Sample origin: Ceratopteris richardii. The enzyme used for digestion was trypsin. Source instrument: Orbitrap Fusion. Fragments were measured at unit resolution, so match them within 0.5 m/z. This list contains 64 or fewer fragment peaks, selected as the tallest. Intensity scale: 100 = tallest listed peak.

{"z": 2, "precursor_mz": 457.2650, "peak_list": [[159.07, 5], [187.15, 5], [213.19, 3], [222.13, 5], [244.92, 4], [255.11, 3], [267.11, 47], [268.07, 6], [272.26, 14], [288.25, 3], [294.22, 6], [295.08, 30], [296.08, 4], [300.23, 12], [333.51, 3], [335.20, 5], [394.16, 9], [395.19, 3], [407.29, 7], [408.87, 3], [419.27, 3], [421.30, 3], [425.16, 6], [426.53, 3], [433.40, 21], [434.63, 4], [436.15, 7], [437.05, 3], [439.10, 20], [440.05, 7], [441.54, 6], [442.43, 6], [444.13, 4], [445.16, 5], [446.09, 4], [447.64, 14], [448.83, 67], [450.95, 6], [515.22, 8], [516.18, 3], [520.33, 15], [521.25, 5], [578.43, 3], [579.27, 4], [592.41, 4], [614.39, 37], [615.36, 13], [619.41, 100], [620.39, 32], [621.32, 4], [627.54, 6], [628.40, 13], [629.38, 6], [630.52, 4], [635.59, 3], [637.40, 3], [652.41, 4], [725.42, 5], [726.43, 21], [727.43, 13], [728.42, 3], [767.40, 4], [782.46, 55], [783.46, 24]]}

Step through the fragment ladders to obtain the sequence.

The precursor m/z of 457.2650 at charge 2+ translates to a neutral mass of 912.515 Da.

y fragments, read from the C-terminus, starting with one water and one proton (19.018):
y2 294.22: +275.20 = a gap (could be C(+57.02) + D, or F + K/Q, or K/Q + M(+15.99), in either order)
y3 407.29: +113.07 = L/I
y4 520.33: +113.04 = L/I
y5 619.41: +99.08 = V
y6 782.46: +163.05 = Y
Taking the last y ion from MH+ leaves 131.06 = M

We read the b series from the N-terminus, starting from a proton (1.007):
b2 295.08: +294.07 = a gap (could be F + F, or F + M(+15.99), or M + Y, or M(+15.99) + M(+15.99), in either order)
b3 394.16: +99.08 = V
b(n) 767.40: +373.24 = an unread stretch
Last b ion to MH+ minus water: 128.11 = K/Q

Between the cleavages of b 767.40 and y 294.22, by the precursor mass: 147.09 = F

For the matched peptide, MYVLLFK, the calculated mass is 912.514 Da. Note that the steps do not separate L from I or K from Q.

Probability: 0.99
Assignments:
- 267.11: a2
- 294.22: y2
- 295.08: b2
- 394.16: b3
- 395.19: b3 13C
- 407.29: y3
- 520.33: y4
- 521.25: y4 13C
- 619.41: y5
- 767.40: b6
- 782.46: y6
- 783.46: y6 13C